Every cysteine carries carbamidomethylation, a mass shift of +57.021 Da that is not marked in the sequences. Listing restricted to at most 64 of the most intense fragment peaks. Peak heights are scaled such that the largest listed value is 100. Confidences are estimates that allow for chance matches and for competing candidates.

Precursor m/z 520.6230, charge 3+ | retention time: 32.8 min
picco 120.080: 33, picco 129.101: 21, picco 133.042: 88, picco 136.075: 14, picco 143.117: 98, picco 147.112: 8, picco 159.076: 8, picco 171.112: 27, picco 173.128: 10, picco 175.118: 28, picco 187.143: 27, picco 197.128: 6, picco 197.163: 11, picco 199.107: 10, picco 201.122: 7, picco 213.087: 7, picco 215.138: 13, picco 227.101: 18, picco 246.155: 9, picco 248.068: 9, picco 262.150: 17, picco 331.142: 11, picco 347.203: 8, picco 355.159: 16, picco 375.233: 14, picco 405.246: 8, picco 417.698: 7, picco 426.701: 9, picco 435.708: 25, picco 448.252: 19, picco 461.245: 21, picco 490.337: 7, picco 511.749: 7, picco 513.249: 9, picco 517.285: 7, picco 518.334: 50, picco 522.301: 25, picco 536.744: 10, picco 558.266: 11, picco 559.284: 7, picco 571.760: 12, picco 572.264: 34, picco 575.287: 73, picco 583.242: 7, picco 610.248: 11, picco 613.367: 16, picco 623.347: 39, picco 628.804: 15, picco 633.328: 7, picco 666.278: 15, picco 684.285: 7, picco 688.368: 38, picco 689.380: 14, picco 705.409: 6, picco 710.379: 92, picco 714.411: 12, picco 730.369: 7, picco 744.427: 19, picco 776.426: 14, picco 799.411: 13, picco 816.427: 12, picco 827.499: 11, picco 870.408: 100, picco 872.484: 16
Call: KYLLPEQLNNTAR, probability 0.99
PTMs: none
Theoretical neutral mass: 1558.8467 Da
Mass error: +0.3 ppm
Intensity explained: 26%
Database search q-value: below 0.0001
Protein: Putative 6-phosphogluconolactonase (Y57G11C.3, O18229)
Position in protein: 134-146
Organism: Caenorhabditis elegans
Observed mass: 1558.847 Da
Fragment ions:
immonium Y: 136.075
y1: 175.118
y2: 246.155
y3: 347.203
internal-PEQ: 355.159
b3: 405.246
y4: 461.245
a4: 490.337
y9-NH3++: 513.249
b4: 518.334
y5-NH3: 558.266
y5: 575.287
y6: 688.368
b6: 744.427
y7-NH3: 799.411
y7: 816.427
b7: 872.484

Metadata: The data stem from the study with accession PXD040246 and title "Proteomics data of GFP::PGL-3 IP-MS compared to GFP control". In terms of species, the sample is from Caenorhabditis elegans. Sample conditions: material: embryos; treatment: heat stress (26 °C); extract: GFP-Trap immunoprecipitation. Enzyme: trypsin. Instrument used: Orbitrap Exploris 480. Fragmentation used: HCD.